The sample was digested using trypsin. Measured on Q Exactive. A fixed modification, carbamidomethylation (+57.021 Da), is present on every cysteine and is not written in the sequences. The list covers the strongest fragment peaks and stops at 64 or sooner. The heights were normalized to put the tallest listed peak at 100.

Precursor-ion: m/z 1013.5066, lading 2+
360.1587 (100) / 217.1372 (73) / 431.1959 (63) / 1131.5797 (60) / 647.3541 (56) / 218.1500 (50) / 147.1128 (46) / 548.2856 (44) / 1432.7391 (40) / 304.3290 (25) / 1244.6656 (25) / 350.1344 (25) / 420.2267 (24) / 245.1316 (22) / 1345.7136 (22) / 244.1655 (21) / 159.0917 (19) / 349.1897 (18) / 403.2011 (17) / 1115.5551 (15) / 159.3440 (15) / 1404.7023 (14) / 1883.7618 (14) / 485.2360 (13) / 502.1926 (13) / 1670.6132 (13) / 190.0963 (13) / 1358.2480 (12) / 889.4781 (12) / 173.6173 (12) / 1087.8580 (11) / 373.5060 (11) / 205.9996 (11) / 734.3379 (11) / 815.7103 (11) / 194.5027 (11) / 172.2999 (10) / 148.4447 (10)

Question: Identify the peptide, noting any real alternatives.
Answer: MLDAYSTINQEVLQAMAK 95%

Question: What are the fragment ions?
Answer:
147.1128	y1+ +K
218.1500	y2+ +A
349.1897	y3+ +M
420.2267	y4+ +A
548.2856	y5+ +Q
889.4781	y8+ +EVL
1131.5797	y10+ +NQ
1244.6656	y11+ +I
1345.7136	y12+ +T
1432.7391	y13+ +S
245.1316	b2+ +ML
360.1587	b3+ +D
431.1959	b4+ +A
403.2011	y4-NH3+
217.1372	a2+
350.1344	internal DAY
485.2360	internal INQE